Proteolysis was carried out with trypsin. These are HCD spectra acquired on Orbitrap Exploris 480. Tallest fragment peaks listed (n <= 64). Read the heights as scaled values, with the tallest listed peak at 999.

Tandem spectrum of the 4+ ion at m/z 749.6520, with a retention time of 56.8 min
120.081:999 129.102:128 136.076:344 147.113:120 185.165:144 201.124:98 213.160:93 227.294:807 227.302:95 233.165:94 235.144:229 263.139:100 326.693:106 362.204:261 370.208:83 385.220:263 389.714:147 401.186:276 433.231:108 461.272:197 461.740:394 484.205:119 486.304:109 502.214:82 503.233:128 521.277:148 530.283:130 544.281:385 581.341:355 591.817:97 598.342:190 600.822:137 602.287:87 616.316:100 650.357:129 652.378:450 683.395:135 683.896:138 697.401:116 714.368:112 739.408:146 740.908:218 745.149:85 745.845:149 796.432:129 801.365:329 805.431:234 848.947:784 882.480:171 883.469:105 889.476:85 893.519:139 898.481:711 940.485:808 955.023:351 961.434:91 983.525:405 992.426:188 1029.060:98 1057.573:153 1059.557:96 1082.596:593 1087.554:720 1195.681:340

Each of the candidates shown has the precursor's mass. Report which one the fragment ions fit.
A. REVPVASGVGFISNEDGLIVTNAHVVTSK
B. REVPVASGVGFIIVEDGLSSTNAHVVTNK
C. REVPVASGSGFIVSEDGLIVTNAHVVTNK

Option C, REVPVASGSGFIVSEDGLIVTNAHVVTNK.

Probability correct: 0.99
Peaks accounted for: [(120.08, "imm. F"), (129.10, "y1-H2O"), (147.11, "y1"), (185.17, "int. IV-CO"), (201.12, "int. VT"), (213.16, "int. IV"), (326.69, "b6(2+)"), (362.20, "y3"), (370.21, "b7(2+)"), (385.22, "b3"), (389.71, "b8-H2O(2+)"), (433.23, "b9-H2O(2+)"), (461.27, "y4"), (461.74, "b10-H2O(2+)"), (544.28, "b11(2+)"), (581.34, "b5"), (591.82, "b12-H2O(2+)"), (598.34, "y11(2+)"), (600.82, "b12(2+)"), (650.36, "b13(2+)"), (652.38, "b6"), (683.40, "y13(2+)"), (683.90, "y13(2+)+i"), (697.40, "y6"), (739.41, "b7"), (740.91, "y14(2+)"), (745.15, "precursor-H2O(4+)"), (796.43, "b8"), (805.43, "y15(2+)"), (848.95, "y16(2+)"), (882.48, "y8"), (883.47, "b9"), (889.48, "y17-H2O(2+)"), (898.48, "y17(2+)"), (940.49, "b10"), (955.02, "y18(2+)"), (983.53, "y9"), (1059.56, "a11"), (1082.60, "y10"), (1087.55, "b11"), (1195.68, "y11")]